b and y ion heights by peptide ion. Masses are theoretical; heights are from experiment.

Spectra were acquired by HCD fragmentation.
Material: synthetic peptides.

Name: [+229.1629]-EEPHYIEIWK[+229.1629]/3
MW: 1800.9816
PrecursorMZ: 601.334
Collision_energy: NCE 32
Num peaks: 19
359.213 4 b1
361.687 100 b4^2
376.276 25 y1
443.219 54 b5^2
488.255 26 b2
499.761 16 b6^2
562.355 55 y2
564.282 42 b7^2
585.308 19 b3
609.348 1 y7^2
620.824 4 b8^2
657.874 2 y8^2
675.439 26 y3
722.367 28 b4
804.482 36 y4
885.430 3 b5
917.566 21 y5
1080.629 7 y6
1127.557 2 b7

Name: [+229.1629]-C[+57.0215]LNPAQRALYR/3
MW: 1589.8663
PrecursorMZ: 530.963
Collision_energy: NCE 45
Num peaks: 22
175.119 99 y1
338.182 12 y2
339.706 1 y5^2
390.201 98 b1
403.735 2 y6^2
439.254 1 y7^2
451.266 10 y3
487.780 10 y8^2
503.285 43 b2
522.303 27 y4
535.292 16 b7^2
544.802 4 y9^2
570.811 4 b8^2
601.344 8 y10^2
617.328 100 b3
627.353 4 b9^2
678.405 2 y5
714.381 5 b4
785.418 7 b5
913.476 3 b6
974.553 3 y8
1069.577 2 b7

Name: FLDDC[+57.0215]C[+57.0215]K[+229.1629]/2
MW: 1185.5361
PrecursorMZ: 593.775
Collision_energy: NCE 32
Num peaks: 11
261.160 30 b2
376.187 15 b3
376.276 58 y1
406.186 8 y4^2
491.214 5 b4
520.241 8 y6^2
536.306 70 y2
696.337 40 y3
811.364 34 y4
926.391 100 y5
1039.475 5 y6

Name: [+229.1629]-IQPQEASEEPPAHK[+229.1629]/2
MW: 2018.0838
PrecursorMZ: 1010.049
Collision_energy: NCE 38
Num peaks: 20
343.254 60 b1
376.276 40 y1
471.313 80 b2
513.335 35 y2
568.366 2 b3
584.372 10 y3
681.424 22 y4
696.424 9 b4
774.896 2 y12^2
778.477 100 y5
825.467 15 b5
896.504 10 b6
907.520 6 y6
983.536 6 b7
1112.578 10 b8
1123.594 7 y8
1194.632 7 y9
1241.621 22 b9
1338.674 2 b10
1548.786 9 y12

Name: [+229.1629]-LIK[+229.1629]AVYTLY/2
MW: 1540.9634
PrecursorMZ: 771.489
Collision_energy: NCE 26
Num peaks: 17
295.165 4 y2
343.254 7 b1
396.213 2 y3
442.820 5 b4^2
456.338 4 b2
492.355 28 b5^2
559.276 2 y4
573.886 33 b6^2
624.410 67 b7^2
680.952 100 b8^2
813.596 3 b3
884.633 3 b4
983.702 8 b5
1086.640 4 y7
1146.765 4 b6
1199.724 6 y8
1247.813 2 b7

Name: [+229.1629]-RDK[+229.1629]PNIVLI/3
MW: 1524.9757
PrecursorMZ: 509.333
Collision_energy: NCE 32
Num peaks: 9
132.102 18 y1
245.186 30 y2
251.153 10 b2^2
429.782 10 b3^2
501.298 7 b2
535.330 23 b5^2
591.872 65 b6^2
641.406 100 b7^2
697.948 28 b8^2

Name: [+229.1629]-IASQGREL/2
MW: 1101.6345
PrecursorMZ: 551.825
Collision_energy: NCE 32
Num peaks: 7
343.254 75 b1
414.291 25 b2
421.756 100 b6^2
486.277 50 b7^2
501.323 25 b3
629.382 25 b4
760.395 50 y7

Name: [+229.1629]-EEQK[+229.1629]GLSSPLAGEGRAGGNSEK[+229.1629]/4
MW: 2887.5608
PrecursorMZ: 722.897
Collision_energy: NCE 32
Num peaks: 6
552.802 100 y9^2
572.342 33 b6^2
659.374 67 b8^2
786.421 67 y14^2
873.453 33 y16^2
892.993 67 b13^2

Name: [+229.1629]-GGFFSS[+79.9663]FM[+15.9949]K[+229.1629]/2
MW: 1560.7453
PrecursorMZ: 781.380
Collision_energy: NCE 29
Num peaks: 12
287.192 38 b1
344.213 40 b2
376.276 100 y1
491.282 78 b3
523.311 18 y2
638.350 87 b4
670.380 87 y3
725.382 68 b5
837.378 9 y4
924.410 5 y5
1071.478 5 y6
1186.484 9 b8

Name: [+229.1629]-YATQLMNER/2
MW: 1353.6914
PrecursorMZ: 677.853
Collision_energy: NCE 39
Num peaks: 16
175.119 100 y1
304.162 13 y2
393.234 46 b1
418.204 8 y3
464.271 30 b2
549.245 11 y4
565.318 26 b3
662.329 11 y5
693.377 79 b4
790.388 9 y6
806.461 44 b5
891.435 16 y7
937.501 11 b6
962.472 31 y8
1051.544 7 b7
1180.587 11 b8

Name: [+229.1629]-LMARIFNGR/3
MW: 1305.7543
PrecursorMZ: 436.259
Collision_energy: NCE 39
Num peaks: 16
175.119 100 y1
232.140 18 y2
343.254 91 b1
346.183 36 y3
351.220 45 b4^2
381.722 1 y6^2
407.762 6 b5^2
417.241 7 y7^2
474.295 77 b2
481.296 18 b6^2
482.761 24 y8^2
493.252 88 y4
538.318 9 b7^2
545.332 34 b3
566.829 18 b8^2
606.336 52 y5

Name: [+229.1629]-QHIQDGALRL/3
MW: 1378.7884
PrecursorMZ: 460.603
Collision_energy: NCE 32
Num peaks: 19
248.147 23 b2^2
288.203 3 y2
304.690 8 b3^2
358.229 23 b1
368.719 12 b4^2
386.719 2 y7^2
401.287 5 y3
426.232 8 b5^2
443.261 1 y8^2
454.743 5 b6^2
472.324 3 y4
490.262 4 b7^2
495.288 100 b2
511.791 1 y9^2
529.346 29 y5
608.372 12 b3
644.373 34 y6
772.431 36 y7
885.515 3 y8

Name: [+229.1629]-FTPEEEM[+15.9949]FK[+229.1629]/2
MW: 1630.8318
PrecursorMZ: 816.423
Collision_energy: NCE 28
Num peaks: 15
376.276 25 y1
377.239 70 b1
478.286 100 b2
523.344 14 y2
577.784 5 y7^2
628.307 6 y8^2
670.380 7 y3
704.382 12 b4
799.422 7 y4
833.424 12 b5
928.465 4 y5
962.467 9 b6
1109.502 3 b7
1154.560 18 y7
1255.608 6 y8